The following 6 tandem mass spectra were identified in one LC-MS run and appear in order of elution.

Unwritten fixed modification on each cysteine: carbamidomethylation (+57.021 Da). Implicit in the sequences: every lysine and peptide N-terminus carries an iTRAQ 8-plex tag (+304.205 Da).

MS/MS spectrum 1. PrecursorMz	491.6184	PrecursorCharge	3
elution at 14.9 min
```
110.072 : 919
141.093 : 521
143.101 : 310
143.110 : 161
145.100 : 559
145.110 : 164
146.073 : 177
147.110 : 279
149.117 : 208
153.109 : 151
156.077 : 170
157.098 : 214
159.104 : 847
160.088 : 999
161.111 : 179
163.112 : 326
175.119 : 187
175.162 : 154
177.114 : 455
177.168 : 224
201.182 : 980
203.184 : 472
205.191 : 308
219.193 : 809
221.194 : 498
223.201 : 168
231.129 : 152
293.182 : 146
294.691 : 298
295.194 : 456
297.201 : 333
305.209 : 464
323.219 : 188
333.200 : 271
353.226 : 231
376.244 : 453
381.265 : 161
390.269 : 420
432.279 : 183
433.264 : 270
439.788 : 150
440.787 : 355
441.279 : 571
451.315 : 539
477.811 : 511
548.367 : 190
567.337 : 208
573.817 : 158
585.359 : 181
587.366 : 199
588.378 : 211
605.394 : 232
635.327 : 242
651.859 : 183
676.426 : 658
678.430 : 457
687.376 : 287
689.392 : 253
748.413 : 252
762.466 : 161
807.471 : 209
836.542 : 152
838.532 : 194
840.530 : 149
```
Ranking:
- SNELHHK	strong, 90%
Mods: only the fixed ones
Mass error: -1.6 ppm
Backbone bonds with an ion: 4 of 6
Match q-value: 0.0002
Protein match: Condensation domain-containing protein (C7M84_007055, A0A423TDD6)
Interpreted peaks:
  110.072 immonium H
  451.315 y1
  305.209 tag ion
  294.691 y2 2+
  748.413 b4
  635.327 b3
  588.378 y2
  838.532 y4

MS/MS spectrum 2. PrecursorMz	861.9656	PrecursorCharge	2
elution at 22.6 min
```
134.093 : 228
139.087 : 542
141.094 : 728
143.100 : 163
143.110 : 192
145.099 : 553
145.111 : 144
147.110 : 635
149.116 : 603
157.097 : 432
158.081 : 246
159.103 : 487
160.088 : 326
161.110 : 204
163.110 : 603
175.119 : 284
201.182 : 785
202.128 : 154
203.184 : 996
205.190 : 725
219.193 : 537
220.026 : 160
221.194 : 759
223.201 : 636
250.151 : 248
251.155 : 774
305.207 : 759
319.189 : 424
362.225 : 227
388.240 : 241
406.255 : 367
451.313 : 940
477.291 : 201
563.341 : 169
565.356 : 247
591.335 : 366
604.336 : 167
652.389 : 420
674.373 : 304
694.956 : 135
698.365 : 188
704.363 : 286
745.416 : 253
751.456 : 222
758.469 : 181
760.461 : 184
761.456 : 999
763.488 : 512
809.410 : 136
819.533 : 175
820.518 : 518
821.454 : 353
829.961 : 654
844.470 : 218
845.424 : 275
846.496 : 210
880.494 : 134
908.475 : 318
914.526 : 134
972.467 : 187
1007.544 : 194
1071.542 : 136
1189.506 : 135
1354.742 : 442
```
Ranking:
- TANM(+15.99)AYVSNK	strong, 90%
Mods: oxidation on M4
Mass error: -3.8 ppm
Backbone bonds with an ion: 8 of 9
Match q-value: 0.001
Interpreted peaks:
  451.313 y1
  829.961 precursor-CH4SO 2+
  652.389 y3
  406.255 b1
  591.335 b3
  908.475 b6-CH4SO
  674.373 b4-CH4SO
  565.356 y2
  751.456 y4
  477.291 b2
  1007.544 b7-CH4SO
  972.467 b6
  563.341 a3
  809.410 b5
  1071.542 b7
  914.526 y5

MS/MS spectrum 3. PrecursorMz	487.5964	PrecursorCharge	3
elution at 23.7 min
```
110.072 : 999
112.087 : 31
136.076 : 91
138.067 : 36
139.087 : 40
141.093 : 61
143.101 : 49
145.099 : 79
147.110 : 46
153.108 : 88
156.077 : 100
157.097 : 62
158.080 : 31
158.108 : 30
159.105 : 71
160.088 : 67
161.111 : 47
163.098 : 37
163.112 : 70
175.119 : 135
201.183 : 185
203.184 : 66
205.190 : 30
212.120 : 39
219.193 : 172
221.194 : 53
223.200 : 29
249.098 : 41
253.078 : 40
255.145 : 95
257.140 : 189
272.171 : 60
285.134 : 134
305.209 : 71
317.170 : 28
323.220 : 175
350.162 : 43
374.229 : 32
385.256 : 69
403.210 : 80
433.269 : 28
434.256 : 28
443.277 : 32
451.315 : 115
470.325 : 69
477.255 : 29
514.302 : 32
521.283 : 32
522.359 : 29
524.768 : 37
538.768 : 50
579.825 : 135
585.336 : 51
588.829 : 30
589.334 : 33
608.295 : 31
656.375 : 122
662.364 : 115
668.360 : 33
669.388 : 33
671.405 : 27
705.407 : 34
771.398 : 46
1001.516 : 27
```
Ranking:
- HFTDAAEIPR	very strong, 99%
Mods: only the fixed ones
Mass error: -3.6 ppm
Backbone bonds with an ion: 8 of 9
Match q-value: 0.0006
Interpreted peaks:
  110.072 immonium H
  175.119 y1
  656.375 y6
  255.145 y2-NH3
  403.210 b4 2+
  385.256 y3
  272.171 y2
  585.336 y5
  538.768 b7 2+
  771.398 y7
  589.334 b2
  514.302 y4
  112.087 immonium R-NH3
  1001.516 y9-H2O

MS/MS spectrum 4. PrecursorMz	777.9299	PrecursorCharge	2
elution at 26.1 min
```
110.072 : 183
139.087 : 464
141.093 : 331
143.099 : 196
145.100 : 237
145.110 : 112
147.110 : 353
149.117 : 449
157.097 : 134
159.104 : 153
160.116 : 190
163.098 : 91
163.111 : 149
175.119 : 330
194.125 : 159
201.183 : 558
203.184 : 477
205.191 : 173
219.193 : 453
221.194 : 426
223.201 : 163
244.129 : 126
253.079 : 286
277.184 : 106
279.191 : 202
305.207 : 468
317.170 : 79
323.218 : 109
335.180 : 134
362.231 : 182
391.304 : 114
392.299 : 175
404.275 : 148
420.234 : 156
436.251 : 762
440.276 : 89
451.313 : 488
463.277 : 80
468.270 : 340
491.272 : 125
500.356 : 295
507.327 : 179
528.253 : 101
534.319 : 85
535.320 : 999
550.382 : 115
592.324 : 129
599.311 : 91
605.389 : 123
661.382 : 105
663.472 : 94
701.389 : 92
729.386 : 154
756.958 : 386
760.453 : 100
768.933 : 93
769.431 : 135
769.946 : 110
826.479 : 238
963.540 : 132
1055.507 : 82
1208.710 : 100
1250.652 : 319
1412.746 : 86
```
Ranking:
- GTEHPNDLIVR	strong, 90%
Mods: only the fixed ones
Mass error: -1.0 ppm
Backbone bonds with an ion: 6 of 10
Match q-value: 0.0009
Protein match: Uncharacterized protein (C7M84_014673, A0A3R7NUR5)
Interpreted peaks:
  175.119 y1
  500.356 y4
  826.479 y7
  110.072 immonium H
  362.231 b1
  729.386 b4
  769.431 precursor-H2O 2+ isotope
  963.540 y8
  592.324 b3
  528.253 b7 2+
  768.933 precursor-H2O 2+
  701.389 a4
  1055.507 b7
  463.277 b2

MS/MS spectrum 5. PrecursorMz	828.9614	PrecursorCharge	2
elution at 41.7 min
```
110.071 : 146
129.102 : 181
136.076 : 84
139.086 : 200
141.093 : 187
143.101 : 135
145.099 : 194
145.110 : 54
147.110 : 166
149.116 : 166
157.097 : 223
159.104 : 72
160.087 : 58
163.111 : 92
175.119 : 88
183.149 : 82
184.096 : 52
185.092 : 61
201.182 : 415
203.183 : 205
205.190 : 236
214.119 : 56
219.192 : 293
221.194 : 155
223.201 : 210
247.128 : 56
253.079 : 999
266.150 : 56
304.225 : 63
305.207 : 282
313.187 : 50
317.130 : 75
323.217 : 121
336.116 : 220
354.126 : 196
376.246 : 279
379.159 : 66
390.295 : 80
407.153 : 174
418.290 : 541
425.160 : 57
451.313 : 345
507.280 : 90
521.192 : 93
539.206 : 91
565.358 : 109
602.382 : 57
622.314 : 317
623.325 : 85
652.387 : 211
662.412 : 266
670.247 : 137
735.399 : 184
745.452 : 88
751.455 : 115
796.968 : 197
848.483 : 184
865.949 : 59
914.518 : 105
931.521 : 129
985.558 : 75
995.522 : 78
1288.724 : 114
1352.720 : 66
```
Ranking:
- AMDLLM(+15.99)PNK	very strong, 99%
Mods: oxidation on M6
Mass error: -7.1 ppm
Backbone bonds with an ion: 8 of 8
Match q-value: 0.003
Protein match: Uncharacterized protein (C7M84_005871, A0A423TGH7)
Interpreted peaks:
  451.313 y1
  622.314 b3
  376.246 b1
  662.412 y3
  796.968 precursor-CH4SO 2+
  848.483 b5
  735.399 b4
  931.521 b6-CH4SO
  565.358 y2
  507.280 b2
  995.522 b6

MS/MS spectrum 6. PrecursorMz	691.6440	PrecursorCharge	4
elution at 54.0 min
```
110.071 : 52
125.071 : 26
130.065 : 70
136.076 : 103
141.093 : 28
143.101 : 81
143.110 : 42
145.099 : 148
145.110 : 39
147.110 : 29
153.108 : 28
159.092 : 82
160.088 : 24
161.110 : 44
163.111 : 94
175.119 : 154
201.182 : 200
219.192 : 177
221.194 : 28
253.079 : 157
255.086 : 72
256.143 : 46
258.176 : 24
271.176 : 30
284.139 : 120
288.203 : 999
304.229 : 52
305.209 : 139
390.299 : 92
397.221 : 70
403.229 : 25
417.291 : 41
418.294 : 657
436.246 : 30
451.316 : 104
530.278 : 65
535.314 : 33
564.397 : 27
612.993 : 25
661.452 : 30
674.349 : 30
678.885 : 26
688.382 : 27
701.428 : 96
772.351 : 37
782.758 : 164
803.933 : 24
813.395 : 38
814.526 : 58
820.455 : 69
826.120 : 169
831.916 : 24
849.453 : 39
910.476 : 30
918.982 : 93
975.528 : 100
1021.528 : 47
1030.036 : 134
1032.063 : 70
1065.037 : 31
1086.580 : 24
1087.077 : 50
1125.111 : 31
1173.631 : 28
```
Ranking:
- LPWLITEKDELEREDLR	very strong, 99%
Mods: only the fixed ones
Mass error: +1.5 ppm
Backbone bonds with an ion: 11 of 16
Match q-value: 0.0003
Interpreted peaks:
  288.203 y2
  418.294 b1
  826.120 b15 3+
  782.758 y16 3+
  175.119 y1
  284.139 internal PW
  975.528 y13 2+
  701.428 b3
  918.982 y12 2+
  390.299 a1
  159.092 immonium W
  397.221 internal PWL
  1032.063 y14 2+
  530.278 y8 2+
  814.526 b4
  256.143 internal PW-CO
  1125.111 y15 2+
  910.476 y12-NH3 2+
  271.176 y2-NH3
  1173.631 y16 2+
  688.382 y5
  612.993 y12 3+
  403.229 y3
  803.933 y10 2+

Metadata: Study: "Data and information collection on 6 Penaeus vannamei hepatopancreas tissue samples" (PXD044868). Sampled organism(s): Penaeus vannamei. Sample details: material: hepatopancreas; treatment: white spot syndrome virus infection; time: 12 h post infection. Digested with trypsin. Data were collected on Q Exactive HF.